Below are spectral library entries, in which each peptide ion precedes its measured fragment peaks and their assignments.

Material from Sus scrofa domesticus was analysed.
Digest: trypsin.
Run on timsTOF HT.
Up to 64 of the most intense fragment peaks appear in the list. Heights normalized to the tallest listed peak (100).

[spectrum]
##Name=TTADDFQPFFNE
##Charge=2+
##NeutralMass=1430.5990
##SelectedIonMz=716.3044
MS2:
1431.641  100%
1429.659  10%
1415.597  46%
1412.629  6%
1372.592  43%
1326.616  13%
1228.523  8%
1170.532  12% b10
1153.523  4%
1023.443  10% b9
977.408  7%
842.361  5%
819.297  9%
781.341  17% y6
779.325  45% b7
762.338  5%
761.310  20% b7-18
743.303  5%
729.289  4%
707.805  23% parent-17^2
706.655  6%
706.317  4%
686.297  5%
678.259  9%
677.831  8%
656.001  4%
653.292  78% y5
651.262  6% b6
636.265  22% y5-17
634.252  10%
633.254  5% b6-18
626.650  4%
623.268  6% a6
614.241  4%
611.775  4%
608.768  10%
577.233  5%
572.252  4%
560.246  4%
550.298  4%
543.237  6%
541.180  5%
539.284  4%
524.243  3%
522.687  6%
514.683  5%
512.723  5%
506.225  14%
504.191  6% b5
501.720  5%
501.287  4%
498.221  4%
492.231  6%
486.178  5% b5-18
475.164  4%
403.155  5%
392.152  5% y3-17
389.173  5% b4
385.163  4%
378.123  4%
370.202  6%
367.166  6%
353.936  4%
262.100  8% y2
Probability: 99%

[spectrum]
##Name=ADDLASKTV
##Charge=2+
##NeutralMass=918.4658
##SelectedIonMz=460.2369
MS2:
1517.800  15%
1333.616  12%
1231.624  28%
907.427  6%
904.444  7%
901.447  7%
896.456  11%
857.254  7%
848.434  17% y8
831.457  51%
817.429  9%
814.404  7%
808.427  7%
802.395  16% b8
784.382  21% b8-18
775.409  42%
742.407  13%
733.411  37% y7
703.425  11%
701.382  16%
697.347  10%
689.360  17%
684.342  32%
656.350  23%
655.343  10%
654.336  7%
653.249  19%
650.366  11%
645.387  9%
621.331  10%
618.381  38% y6
603.176  58%
598.321  29%
585.272  21%
577.395  9%
571.305  7%
565.161  6%
554.295  9%
551.220  8%
544.138  6%
515.276  15%
505.294  100% y5
501.305  12%
498.253  9%
487.288  29% y5-18
458.217  6%
443.261  7%
440.231  7%
434.644  9%
434.260  40% y4
421.187  12%
415.180  21% b4
400.253  7% int. LASK
387.170  19%
380.657  12%
374.128  6%
370.197  7%
369.175  28%
362.658  10%
359.181  6%
347.221  8%
281.144  10%
210.118  8%
190.074  18%
Probability: 99%

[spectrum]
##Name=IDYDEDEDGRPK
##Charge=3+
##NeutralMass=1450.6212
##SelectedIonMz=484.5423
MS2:
1451.637  6% parent
1338.540  100% y11
1097.400  2%
1095.387  6%
1078.382  2%
1063.463  1%
1060.455  25% y9
995.426  2%
947.436  3%
945.428  3% y8
927.405  2% y8-18
887.413  3%
818.385  2%
816.393  12% y7
798.360  11% y7-18
788.862  2%
751.275  2% b6
739.254  2%
736.376  1%
719.813  2%
703.360  2%
701.353  8% y6
700.333  2%
685.333  2%
683.355  2% y6-18
668.334  2%
661.273  20% y11-17^2
660.764  10% y11-18^2
640.323  2%
639.193  4%
638.139  2%
626.210  2%
620.186  2%
612.263  6% y10^2
609.855  2%
603.810  4%
575.275  2%
572.311  8% y5
512.287  1%
507.728  3%
476.201  3%
474.868  2%
473.220  1% y8^2
467.101  3%
465.209  2%
462.108  3%
457.293  5% y4
443.020  2%
441.204  2%
436.514  2%
433.069  2%
417.566  2%
415.984  2%
396.122  2%
394.122  4% int. DYD
364.180  5% a3
360.098  2%
342.172  2% y6-18^2
329.187  2%
313.130  1%
256.122  2%
251.095  5%
229.117  2% b2
219.103  2%
Probability: 99%

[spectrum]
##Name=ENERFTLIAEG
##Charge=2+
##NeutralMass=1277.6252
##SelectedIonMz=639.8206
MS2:
1277.629  41%
1234.423  6%
1215.612  20%
1203.555  25%
1146.563  10%
1130.465  6%
1080.549  7%
1074.562  57% b9
1056.542  8% b9-18
1003.525  91% b8
985.509  6% b8-18
975.525  11% a8
961.473  15%
954.556  5%
946.449  8%
945.342  5%
943.564  5%
927.342  5%
917.475  7%
890.441  100% b7
878.411  11%
873.422  27%
863.456  21%
862.445  6% a7
846.404  10%
844.440  17%
814.473  5%
789.384  7%
781.426  6%
777.355  14% b6
771.369  6%
769.450  11%
761.442  5%
714.197  6%
713.351  7%
706.388  8%
701.366  17%
676.301  5% b5
669.392  8%
646.324  7%
645.215  10%
630.822  17% parent-18^2
630.304  6%
612.316  7%
593.314  6%
590.782  11%
575.277  6%
566.662  7%
546.273  6%
539.764  7%
529.231  5%
526.783  6%
523.692  5%
521.265  11%
490.213  6%
488.268  8%
484.286  5%
480.211  6%
473.601  5%
434.173  5%
427.715  15%
374.170  5%
358.151  5%
235.077  5%
Probability: 99%

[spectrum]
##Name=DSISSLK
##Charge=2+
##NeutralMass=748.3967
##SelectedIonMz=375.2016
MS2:
1137.716  3%
903.484  6%
782.451  11%
713.395  2%
707.412  1%
654.361  10%
644.360  3%
636.365  5%
634.383  15% y6
633.250  3%
627.355  4%
626.353  2%
619.319  2%
618.387  2%
615.316  3%
586.344  2%
583.281  2%
568.310  2%
553.311  4%
551.317  3%
547.345  88% y5
541.299  4%
539.259  4%
529.332  5% y5-18
509.285  2%
505.262  2%
499.193  2%
488.326  3%
485.784  3%
470.304  10%
455.225  5%
454.245  8%
451.200  3%
442.263  1%
441.224  5%
434.257  100% y4
426.227  3%
416.246  3% y4-18
410.268  2%
391.201  2%
385.167  2% b4-18
383.228  3%
378.181  2%
373.245  4%
367.159  5%
366.702  3%
363.197  2%
358.186  3%
354.192  3%
347.223  12% y3
343.188  3%
329.216  3% y3-18
323.600  3%
319.642  3%
306.088  2%
298.134  2% b3-18
294.510  4%
292.131  3%
283.112  2%
260.189  7%
251.092  2%
250.581  2%
231.093  3%
225.138  2%
Probability: 95%